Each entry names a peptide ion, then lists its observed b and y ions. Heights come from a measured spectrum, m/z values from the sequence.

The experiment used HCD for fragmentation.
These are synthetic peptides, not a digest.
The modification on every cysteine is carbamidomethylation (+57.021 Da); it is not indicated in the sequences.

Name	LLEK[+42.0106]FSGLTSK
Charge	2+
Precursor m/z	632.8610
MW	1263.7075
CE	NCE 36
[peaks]
m/z=147.113, I=12 = y1
m/z=227.175, I=47 = b2
m/z=234.145, I=28 = y2
m/z=335.193, I=46 = y3
m/z=356.218, I=6 = b3
m/z=448.277, I=9 = y4
m/z=455.256, I=9 = y8^2+
m/z=505.298, I=31 = y5
m/z=526.324, I=5 = b4
m/z=576.319, I=3 = y10^2+
m/z=592.330, I=68 = y6
m/z=739.398, I=100 = y7
m/z=909.504, I=47 = y8
m/z=1038.547, I=64 = y9
m/z=1151.631, I=9 = y10

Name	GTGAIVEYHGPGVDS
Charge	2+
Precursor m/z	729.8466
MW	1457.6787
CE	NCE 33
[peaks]
m/z=106.050, I=4 = y1
m/z=159.076, I=17 = b2
m/z=216.098, I=19 = b3
m/z=221.077, I=18 = y2
m/z=287.135, I=100 = b4
m/z=320.145, I=2 = y3
m/z=400.219, I=19 = b5
m/z=416.185, I=1 = y8^2+
m/z=474.219, I=29 = y5
m/z=499.287, I=3 = b6
m/z=530.241, I=4 = y10^2+
m/z=531.241, I=45 = y6
m/z=668.300, I=43 = y7
m/z=831.363, I=31 = y8
m/z=928.452, I=2 = b9
m/z=960.406, I=36 = y9
m/z=985.474, I=2 = b10
m/z=1059.474, I=71 = y10
m/z=1139.548, I=3 = b12
m/z=1172.558, I=25 = y11
m/z=1238.616, I=2 = b13
m/z=1243.595, I=3 = y12
m/z=1300.617, I=7 = y13

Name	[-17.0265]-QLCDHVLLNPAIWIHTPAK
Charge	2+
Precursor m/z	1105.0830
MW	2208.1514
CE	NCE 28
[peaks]
m/z=147.113, I=6 = y1
m/z=218.150, I=3 = y2
m/z=315.203, I=79 = y3
m/z=416.250, I=38 = y4
m/z=553.309, I=39 = y5
m/z=587.290, I=1 = b10^2+
m/z=622.808, I=3 = b11^2+
m/z=637.240, I=97 = b5
m/z=666.393, I=16 = y6
m/z=679.350, I=3 = b12^2+
m/z=736.308, I=100 = b6
m/z=772.390, I=3 = b13^2+
m/z=828.932, I=1 = b14^2+
m/z=849.392, I=71 = b7
m/z=852.473, I=39 = y7
m/z=855.496, I=22 = y15^2+
m/z=897.461, I=12 = b15^2+
m/z=913.010, I=3 = y16^2+
m/z=947.985, I=35 = b16^2+
m/z=962.476, I=63 = b8
m/z=965.557, I=7 = y8
m/z=993.025, I=2 = y17^2+
m/z=996.512, I=2 = b17^2+
m/z=1032.030, I=7 = b18^2+
m/z=1036.594, I=4 = y9
m/z=1076.519, I=76 = b9
m/z=1133.647, I=76 = y10
m/z=1173.572, I=2 = b10
m/z=1244.609, I=10 = b11
m/z=1247.690, I=49 = y11
m/z=1357.693, I=19 = b12
m/z=1360.774, I=27 = y12
m/z=1473.858, I=38 = y13
m/z=1543.773, I=7 = b13
m/z=1572.926, I=9 = y14
m/z=1656.857, I=8 = b14
m/z=1793.916, I=5 = b15
m/z=1894.963, I=5 = b16

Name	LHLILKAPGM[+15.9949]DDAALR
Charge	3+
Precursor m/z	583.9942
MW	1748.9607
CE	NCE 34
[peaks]
m/z=175.119, I=8 = y1
m/z=251.150, I=100 = b2
m/z=288.203, I=1 = y2
m/z=359.240, I=2 = y3
m/z=364.234, I=37 = b3
m/z=430.277, I=16 = y4
m/z=477.318, I=10 = b4
m/z=481.224, I=38 = y9^2+
m/z=516.743, I=9 = y10^2+
m/z=545.304, I=12 = y5
m/z=580.790, I=10 = y11^2+
m/z=590.402, I=4 = b5
m/z=637.332, I=8 = y12^2+
m/z=660.331, I=9 = y6
m/z=693.874, I=7 = y13^2+
m/z=750.416, I=10 = y14^2+
m/z=789.535, I=3 = b7
m/z=807.367, I=3 = y7
m/z=864.388, I=11 = y8
m/z=961.441, I=42 = y9
m/z=1032.478, I=17 = y10
m/z=1160.573, I=5 = y11
m/z=1273.657, I=2 = y12

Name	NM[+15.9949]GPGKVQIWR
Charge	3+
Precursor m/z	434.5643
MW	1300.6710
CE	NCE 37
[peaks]
m/z=175.119, I=52 = y1
m/z=262.086, I=18 = b2
m/z=319.107, I=2 = b3
m/z=351.208, I=1 = y5^2+
m/z=361.198, I=61 = y2
m/z=415.256, I=12 = y6^2+
m/z=443.767, I=18 = y7^2+
m/z=474.282, I=68 = y3
m/z=492.293, I=59 = y8^2+
m/z=520.804, I=14 = y9^2+
m/z=602.341, I=93 = y4
m/z=701.409, I=100 = y5
m/z=829.504, I=16 = y6
m/z=886.526, I=53 = y7
m/z=983.578, I=2 = y8
m/z=1040.600, I=1 = y9